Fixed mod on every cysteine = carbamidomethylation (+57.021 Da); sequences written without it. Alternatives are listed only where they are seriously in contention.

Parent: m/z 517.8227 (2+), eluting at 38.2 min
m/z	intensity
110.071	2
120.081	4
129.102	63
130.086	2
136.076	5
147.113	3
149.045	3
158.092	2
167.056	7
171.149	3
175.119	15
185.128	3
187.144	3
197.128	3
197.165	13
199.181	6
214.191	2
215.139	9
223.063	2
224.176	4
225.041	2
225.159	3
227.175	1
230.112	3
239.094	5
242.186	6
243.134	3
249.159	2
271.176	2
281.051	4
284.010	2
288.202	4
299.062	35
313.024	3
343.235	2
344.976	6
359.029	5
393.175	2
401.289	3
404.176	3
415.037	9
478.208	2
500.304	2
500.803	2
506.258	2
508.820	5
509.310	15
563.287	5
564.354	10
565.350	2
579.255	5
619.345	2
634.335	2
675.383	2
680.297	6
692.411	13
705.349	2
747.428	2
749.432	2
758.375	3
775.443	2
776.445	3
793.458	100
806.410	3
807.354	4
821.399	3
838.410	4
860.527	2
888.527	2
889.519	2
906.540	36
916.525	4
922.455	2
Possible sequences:
  KITQYLIR - 0.99
PTMs: none; Calculated mass: 1033.6284 Da; Explained intensity: 52%; Order not fixed by the main ion series: none
Annotation:
imm(Y) 136.076
y1-NH3 158.092
y1 175.119
internal IT-CO 187.144
internal IT-H2O 197.128
internal LI-CO 199.181
a2 214.191
internal IT 215.139
b2-H2O 224.176
b2-NH3 225.159
internal LI 227.175
internal TQ 230.112
b2 242.186
y2-NH3 271.176
y2 288.202
b3 343.235
internal TQY 393.175
y3 401.289
internal ITQY 506.258
precursor-H2O(2+) 508.820
precursor-NH3(2+) 509.310
y4 564.354
y5-NH3 675.383
y5 692.411
y6-H2O 775.443
y6 793.458
b7 860.527
y7-H2O 888.527
y7-NH3 889.519
y7 906.540

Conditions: Biological source: Homo sapiens. Ion dissociation was performed by HCD.